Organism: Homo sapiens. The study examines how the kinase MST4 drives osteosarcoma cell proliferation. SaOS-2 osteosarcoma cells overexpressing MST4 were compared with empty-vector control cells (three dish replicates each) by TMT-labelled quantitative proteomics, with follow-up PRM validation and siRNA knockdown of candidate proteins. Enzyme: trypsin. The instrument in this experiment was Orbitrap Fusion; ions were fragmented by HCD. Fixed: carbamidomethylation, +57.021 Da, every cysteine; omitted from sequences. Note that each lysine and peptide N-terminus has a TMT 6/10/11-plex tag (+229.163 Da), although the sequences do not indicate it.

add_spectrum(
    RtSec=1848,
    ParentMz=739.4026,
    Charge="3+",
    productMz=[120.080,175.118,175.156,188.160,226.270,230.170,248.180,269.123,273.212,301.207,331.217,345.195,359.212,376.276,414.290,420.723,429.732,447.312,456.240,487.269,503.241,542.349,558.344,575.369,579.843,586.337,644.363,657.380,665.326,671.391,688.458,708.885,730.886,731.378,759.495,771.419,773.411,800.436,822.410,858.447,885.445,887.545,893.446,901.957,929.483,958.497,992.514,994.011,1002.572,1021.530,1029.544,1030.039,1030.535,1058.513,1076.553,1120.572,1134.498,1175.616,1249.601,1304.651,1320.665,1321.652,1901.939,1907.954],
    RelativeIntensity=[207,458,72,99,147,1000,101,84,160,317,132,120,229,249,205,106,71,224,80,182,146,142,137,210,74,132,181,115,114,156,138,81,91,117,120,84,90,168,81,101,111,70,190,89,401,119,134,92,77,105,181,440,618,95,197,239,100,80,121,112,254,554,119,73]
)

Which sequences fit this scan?
AIQEEEERDQALQAK - confident

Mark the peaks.
376.276 y1+, 447.312 y2+, 575.369 y3+, 688.458 y4+, 759.495 y5+, 887.545 y6+, 1002.572 y7+, 579.843 y8++, 644.363 y9++, 708.885 y10++, 773.411 y11++, 901.957 y13++, 958.497 y14++, 301.207 b1+, 414.290 b2+, 542.349 b3+, 671.391 b4+, 800.436 b5+, 929.483 b6+, 1058.513 b7+, 665.326 b9++, 885.445 b13++, 558.344 y3-NH3+, 893.446 y13-NH3++, 273.212 a1+, 230.170 whole tag

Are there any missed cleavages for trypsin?
No cut occurred after R8, so the count is 1.